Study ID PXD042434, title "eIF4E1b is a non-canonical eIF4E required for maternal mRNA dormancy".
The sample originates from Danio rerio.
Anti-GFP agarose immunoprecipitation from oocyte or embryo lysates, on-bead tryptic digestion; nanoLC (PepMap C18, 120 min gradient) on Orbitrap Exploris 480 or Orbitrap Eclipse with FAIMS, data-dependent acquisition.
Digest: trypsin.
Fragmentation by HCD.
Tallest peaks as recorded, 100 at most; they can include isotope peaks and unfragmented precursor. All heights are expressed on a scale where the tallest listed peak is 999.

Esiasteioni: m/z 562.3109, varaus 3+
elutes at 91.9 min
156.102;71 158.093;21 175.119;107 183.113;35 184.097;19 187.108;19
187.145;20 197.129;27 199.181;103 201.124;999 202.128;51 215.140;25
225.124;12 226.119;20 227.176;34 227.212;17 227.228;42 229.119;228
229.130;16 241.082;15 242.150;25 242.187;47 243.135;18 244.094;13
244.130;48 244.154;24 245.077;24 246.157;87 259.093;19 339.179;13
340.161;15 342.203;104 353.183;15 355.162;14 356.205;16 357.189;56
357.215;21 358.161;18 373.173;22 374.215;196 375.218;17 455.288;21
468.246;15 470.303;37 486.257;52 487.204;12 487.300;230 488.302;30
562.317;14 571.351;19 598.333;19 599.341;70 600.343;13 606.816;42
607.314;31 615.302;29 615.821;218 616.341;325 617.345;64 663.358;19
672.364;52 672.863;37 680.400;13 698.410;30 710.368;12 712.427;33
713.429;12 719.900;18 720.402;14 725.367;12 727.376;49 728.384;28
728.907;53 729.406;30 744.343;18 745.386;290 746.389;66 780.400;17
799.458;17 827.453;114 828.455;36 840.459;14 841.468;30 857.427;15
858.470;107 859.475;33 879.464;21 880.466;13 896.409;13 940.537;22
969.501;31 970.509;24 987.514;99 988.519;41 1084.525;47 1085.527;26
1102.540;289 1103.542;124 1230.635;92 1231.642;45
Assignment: DILLKDELEEIQAR
P(correct): 0.99
PTMs: none
Molecular formula: C73H125N19O26
Monoisotopic mass: 1683.9043 Da
Mass error: +3.9 ppm
Explained intensity: 88%
Bond coverage: 12 of 13
From protein: NADH-cytochrome b5 reductase (cyb5r1, Q7ZVF8)
Protein positions: 218-231
Organism: Danio rerio
Peak identities: y1-NH3+ = 158.093, y1+ = 175.119, int IL-CO = 199.181, a2+ = 201.124, a2+ 13C = 202.128, int EL-CO = 215.140, int EL-H2O = 225.124, int IL = 227.176, b2+ = 229.119, y2-NH3+ = 229.130, int EE-H2O = 241.082, int IQ = 242.150, int LK = 242.187, int EL = 243.135, int KD = 244.130, y4++ = 244.154, int DE = 245.077, y2+ = 246.157, int EE = 259.093, b3+ = 342.203, int KDE-H2O = 355.162, y3-H2O+ = 356.205, y3-NH3+ = 357.189, int LKD = 357.215, int DEL = 358.161, int KDE = 373.173, y3+ = 374.215, y3+ 13C = 375.218, b4+ = 455.288, int LKDE = 486.257, int DELE = 487.204, y4+ = 487.300, y4+ 13C = 488.302, y5-H2O+ = 598.333, y10-H2O++ = 606.816, y10-H2O++ 13C = 607.314, y10++ = 615.821, y5+ = 616.341, y5+ 13C = 617.345, y11-H2O++ = 663.358, y11++ = 672.364, y11++ 13C = 672.863, b6-H2O+ = 680.400, b6+ = 698.410, y12-H2O++ = 719.900, y12-H2O++ 13C = 720.402, y6-H2O+ = 727.376, y6-H2O+ 13C = 728.384, y12++ = 728.907, y12++ 13C = 729.406, y6+ = 745.386, y6+ 13C = 746.389, a7+ = 799.458, b7+ = 827.453, b7+ 13C = 828.455, y7-H2O+ = 840.459, y7+ = 858.470, y7+ 13C = 859.475, b8+ = 940.537, y8-H2O+ = 969.501, y8-H2O+ 13C = 970.509, y8+ = 987.514, y8+ 13C = 988.519, y9-H2O+ = 1084.525, y9-H2O+ 13C = 1085.527, y9+ = 1102.540, y9+ 13C = 1103.542, y10+ = 1230.635, y10+ 13C = 1231.642